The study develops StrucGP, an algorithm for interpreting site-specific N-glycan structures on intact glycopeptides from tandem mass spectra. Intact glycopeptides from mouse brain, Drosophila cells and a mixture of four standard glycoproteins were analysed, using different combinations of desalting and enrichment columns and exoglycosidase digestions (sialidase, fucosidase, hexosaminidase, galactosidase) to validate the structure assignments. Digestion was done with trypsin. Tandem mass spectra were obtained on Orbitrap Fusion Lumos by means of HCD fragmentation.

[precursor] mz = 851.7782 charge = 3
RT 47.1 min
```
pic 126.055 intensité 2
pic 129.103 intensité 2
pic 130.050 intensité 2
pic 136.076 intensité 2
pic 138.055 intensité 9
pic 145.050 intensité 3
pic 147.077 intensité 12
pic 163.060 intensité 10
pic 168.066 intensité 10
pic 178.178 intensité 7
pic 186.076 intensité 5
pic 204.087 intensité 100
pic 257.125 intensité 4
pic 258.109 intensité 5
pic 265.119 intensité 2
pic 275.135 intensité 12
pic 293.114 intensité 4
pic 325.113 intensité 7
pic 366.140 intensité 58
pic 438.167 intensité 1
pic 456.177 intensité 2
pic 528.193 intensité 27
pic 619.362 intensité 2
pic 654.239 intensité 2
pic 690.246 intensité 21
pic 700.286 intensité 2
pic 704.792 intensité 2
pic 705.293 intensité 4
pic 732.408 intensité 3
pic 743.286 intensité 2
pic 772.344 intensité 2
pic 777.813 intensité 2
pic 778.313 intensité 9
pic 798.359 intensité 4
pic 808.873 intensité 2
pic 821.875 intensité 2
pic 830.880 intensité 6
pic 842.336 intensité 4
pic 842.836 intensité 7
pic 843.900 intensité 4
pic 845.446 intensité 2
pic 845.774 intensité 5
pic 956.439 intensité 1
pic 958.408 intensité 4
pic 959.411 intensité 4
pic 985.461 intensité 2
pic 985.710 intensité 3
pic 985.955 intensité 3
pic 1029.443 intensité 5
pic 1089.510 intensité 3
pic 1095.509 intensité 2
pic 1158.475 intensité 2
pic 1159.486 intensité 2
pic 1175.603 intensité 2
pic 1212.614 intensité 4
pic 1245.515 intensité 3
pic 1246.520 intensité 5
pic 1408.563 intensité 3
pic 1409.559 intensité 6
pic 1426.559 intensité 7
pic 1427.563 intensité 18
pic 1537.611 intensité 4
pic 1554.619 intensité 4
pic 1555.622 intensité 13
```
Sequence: no confident match
Observed mass: 2552.313 Da